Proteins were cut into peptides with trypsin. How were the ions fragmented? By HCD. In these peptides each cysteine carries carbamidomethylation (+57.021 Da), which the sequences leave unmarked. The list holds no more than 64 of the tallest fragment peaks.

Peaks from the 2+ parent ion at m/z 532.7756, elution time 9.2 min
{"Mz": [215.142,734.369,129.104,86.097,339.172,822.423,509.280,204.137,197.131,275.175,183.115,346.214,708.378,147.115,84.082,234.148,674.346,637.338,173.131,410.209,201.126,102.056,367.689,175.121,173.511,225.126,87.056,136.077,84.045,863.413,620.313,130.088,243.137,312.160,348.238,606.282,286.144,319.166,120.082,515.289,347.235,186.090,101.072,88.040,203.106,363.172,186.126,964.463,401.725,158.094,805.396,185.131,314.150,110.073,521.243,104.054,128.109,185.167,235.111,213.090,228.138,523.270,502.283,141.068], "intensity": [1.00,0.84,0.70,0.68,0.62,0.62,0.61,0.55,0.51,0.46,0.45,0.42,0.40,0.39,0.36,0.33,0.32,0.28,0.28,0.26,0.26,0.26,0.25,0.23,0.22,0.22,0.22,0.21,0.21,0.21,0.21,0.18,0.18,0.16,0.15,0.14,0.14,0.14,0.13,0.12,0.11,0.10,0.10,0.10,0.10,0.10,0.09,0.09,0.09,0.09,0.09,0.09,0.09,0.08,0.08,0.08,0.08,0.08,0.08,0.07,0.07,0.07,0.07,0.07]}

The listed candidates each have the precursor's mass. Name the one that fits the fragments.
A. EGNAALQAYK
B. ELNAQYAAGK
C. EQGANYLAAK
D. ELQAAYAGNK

Choice B (ELNAQYAAGK).

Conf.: confident
Ions assigned: {"Imm-E-18": 84.045, "Imm-K-17": 84.082, "Imm-L/I": 86.097, "Imm-N": 87.056, "Imm-Q": 101.072, "a1": 102.056, "y1-18": 129.104, "y1-17": 130.088, "Imm-Y": 136.077, "y1": 147.115, "internal-NA-28": 158.094, "internal-NA": 186.090, "y2-18": 186.126, "y2": 204.137, "a2": 215.142, "b2-18": 225.126, "internal-LN": 228.138, "internal-YA": 235.111, "b2": 243.137, "y3": 275.175, "internal-NAQ": 314.150, "b3-18": 339.172, "y4": 346.214, "internal-AQY": 363.172, "b4-18": 410.209, "y5": 509.280, "y6-17": 620.313, "y6": 637.338, "y7": 708.378, "y8-17": 805.396, "y8": 822.423}